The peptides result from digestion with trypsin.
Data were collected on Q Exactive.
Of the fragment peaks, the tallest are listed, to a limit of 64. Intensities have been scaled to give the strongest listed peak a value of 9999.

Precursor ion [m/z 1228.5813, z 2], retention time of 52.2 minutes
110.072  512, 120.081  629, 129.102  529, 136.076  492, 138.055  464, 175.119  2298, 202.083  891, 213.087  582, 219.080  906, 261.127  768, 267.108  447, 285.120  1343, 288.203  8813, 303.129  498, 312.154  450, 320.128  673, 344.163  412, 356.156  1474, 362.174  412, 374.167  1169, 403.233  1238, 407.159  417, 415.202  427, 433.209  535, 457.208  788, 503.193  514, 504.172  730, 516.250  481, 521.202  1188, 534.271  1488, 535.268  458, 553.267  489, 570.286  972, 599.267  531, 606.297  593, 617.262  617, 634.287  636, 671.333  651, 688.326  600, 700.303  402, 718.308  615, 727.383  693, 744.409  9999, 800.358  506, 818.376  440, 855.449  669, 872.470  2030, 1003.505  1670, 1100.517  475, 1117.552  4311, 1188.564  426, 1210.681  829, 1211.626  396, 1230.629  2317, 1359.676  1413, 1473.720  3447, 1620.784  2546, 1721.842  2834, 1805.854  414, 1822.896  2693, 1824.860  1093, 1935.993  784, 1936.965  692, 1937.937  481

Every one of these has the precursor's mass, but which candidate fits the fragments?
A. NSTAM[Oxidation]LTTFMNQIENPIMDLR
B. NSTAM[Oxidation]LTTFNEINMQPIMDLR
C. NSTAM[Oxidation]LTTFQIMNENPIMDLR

Option B. Matched b and y ions stand at 15 for A, 19 for B and 15 for C.

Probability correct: 99%
Fragment annotation: immonium F at 120.081, y1 at 175.119, b2 at 202.083, int. AM[Oxidation] at 219.080, int. M[Oxidation]L at 261.127, b3-H2O at 285.120, y2 at 288.203, b3 at 303.129, int. TAM[Oxidation] at 320.128, int. M[Oxidation]LT-H2O at 344.163, b4-H2O at 356.156, int. M[Oxidation]LT at 362.174, b4 at 374.167, y3 at 403.233, int. STAM[Oxidation] at 407.159, int. TAM[Oxidation]L at 433.209, b5-CH4SO at 457.208, b5-H2O at 503.193, b5-NH3 at 504.172, b5 at 521.202, y4 at 534.271, b6-CH4SO at 570.286, b6-NH3 at 617.262, b6 at 634.287, y11-H2O(2+) at 671.333, b7-NH3 at 718.308, y6-NH3 at 727.383, y6 at 744.409, b8-H2O at 818.376, y7-NH3 at 855.449, y7 at 872.470, y8 at 1003.505, y9-NH3 at 1100.517, y9 at 1117.552, y10 at 1230.629, y11 at 1359.676, y12 at 1473.720, y13 at 1620.784, y14 at 1721.842, y15-NH3 at 1805.854, y15 at 1822.896